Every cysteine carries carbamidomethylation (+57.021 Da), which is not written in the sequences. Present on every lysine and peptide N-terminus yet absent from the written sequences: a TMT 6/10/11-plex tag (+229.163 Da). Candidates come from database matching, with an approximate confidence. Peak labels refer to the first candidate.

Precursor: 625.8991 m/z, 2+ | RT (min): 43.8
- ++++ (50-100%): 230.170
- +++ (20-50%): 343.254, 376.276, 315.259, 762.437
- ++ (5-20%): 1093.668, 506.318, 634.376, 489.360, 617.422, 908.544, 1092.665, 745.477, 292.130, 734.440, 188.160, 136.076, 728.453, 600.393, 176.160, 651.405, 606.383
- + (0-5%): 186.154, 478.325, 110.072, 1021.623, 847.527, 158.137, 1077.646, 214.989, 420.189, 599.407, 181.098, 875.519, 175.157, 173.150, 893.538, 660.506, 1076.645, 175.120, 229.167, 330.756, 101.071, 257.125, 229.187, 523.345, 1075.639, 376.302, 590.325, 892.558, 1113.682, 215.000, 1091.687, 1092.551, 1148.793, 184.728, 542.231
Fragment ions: 101.071 (imm. Q) | 136.076 (imm. Y) | 230.170 (tag ion) | 257.125 (int. GAQ) | 292.130 (int. YGA) | 315.259 (a1) | 343.254 (b1) | 376.276 (y1) | 420.189 (int. YGAQ) | 478.325 (a2) | 489.360 (y2) | 506.318 (b2) | 599.407 (y3-H2O) | 600.393 (y3-NH3) | 606.383 (a4) | 617.422 (y3) | 634.376 (b4) | 728.453 (y5-NH3) | 734.440 (a5) | 745.477 (y5) | 762.437 (b5) | 847.527 (a6) | 875.519 (b6) | 908.544 (y6)
Match: LYGAQIK (confident)
Formula: C53[13C]8H101N11[15N]2O14
Calculated monoisotopic mass: 1249.7800 Da
Matched intensity: 78%
Cleavages seen: 5 of 6
Organism: Mus musculus
Neutral mass: 1249.784 Da
Residues the ladder does not order: G3-A4

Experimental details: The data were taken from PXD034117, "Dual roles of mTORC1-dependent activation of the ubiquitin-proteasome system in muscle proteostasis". Sample from Mus musculus. Experimental condition: material: skeletal muscle. Proteins were digested with trypsin. Source instrument: Q Exactive HF.